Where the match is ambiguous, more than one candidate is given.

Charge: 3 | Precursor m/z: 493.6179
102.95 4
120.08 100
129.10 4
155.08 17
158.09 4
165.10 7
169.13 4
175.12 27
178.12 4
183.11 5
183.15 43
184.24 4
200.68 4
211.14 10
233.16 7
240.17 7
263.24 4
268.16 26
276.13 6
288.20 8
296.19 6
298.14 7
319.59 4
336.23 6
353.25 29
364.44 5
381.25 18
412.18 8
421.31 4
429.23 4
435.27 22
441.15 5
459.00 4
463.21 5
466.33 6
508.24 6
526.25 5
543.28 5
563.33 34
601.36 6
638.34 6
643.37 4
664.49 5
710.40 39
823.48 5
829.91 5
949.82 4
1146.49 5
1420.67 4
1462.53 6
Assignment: LNDSLLLFQFLR
Assignment confidence: confident
Precursor mass error: +1.7 ppm
Intensity explained: 48%
Bonds covered: 7 of 11
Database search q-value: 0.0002
Protein match: SH3 domain-containing protein (TRIADDRAFT_59818, B3S6I6)
Position in protein: 790-801
Precursor neutral mass: 1477.832 Da
Residues the ladder does not order: L1-L5
Assigned peaks: 120.08 is Imm-F; 158.09 is y1-NH3; 175.12 is y1; 276.13 is int(FQ); 288.20 is y2; 412.18 is b4-H2O; 429.23 is int(DSLL); 435.27 is y3; 526.25 is b5-NH3; 543.28 is b5; 563.33 is y4; 638.34 is b6-H2O; 710.40 is y5; 823.48 is y6

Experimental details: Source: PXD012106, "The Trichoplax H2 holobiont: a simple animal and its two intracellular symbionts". The sample originates from Trichoplax sp. H2. Experimental condition: material: whole animals. enzyme=trypsin. The instrument was Q Exactive, and the fragmentation method was HCD.